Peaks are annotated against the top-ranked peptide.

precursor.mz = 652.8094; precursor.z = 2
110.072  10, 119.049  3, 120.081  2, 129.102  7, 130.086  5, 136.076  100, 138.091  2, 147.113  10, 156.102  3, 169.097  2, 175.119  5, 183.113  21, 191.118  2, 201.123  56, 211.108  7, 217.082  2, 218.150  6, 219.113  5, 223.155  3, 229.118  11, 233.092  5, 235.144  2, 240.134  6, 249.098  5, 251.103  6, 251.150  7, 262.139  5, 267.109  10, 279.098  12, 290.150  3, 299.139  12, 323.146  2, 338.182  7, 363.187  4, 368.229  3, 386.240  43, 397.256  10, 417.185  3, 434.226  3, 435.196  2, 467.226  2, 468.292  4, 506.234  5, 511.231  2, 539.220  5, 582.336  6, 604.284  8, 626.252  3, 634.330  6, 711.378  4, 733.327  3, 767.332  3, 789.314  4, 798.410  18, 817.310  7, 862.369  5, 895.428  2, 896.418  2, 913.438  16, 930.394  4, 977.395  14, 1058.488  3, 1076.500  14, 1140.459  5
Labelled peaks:
| m/z | ion |
|---|---|
| 147.113 | y1 +K |
| 397.256 | y3 +HI |
| 468.292 | y4 +A |
| 582.336 | y5 +N |
| 711.378 | y6 +E |
| 798.410 | y7 +S |
| 913.438 | y8 +D |
| 1076.500 | y9 +Y |
| 229.118 | b2 +EV |
| 129.102 | y1-H2O |
| 130.086 | y1-NH3 |
| 895.428 | y8-H2O |
| 896.418 | y8-NH3 |
| 1058.488 | y9-H2O |
| 211.108 | b2-H2O |
| 201.123 | a2 |
| 217.082 | internal SE |
| 223.155 | internal HI-CO |
| 251.103 | internal YD-CO |
| 251.150 | internal HI |
| 279.098 | internal YD |
| 323.146 | internal NAH |
| 110.072 | Imm-H |
| 136.076 | Imm-Y |
Candidates: {"EVYDSENAHIK": "99%"}
Precursor mass error: -0.2 ppm
Explained intensity: 57%
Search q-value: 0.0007
Stretches of unproven order: E1-V2, H9-I10

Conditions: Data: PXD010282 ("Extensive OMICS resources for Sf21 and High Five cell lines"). Organisms in this study: Spodoptera frugiperda and Trichoplusia ni. Protein cleavage by trypsin. Note that fragments of known charge are reported as if singly charged.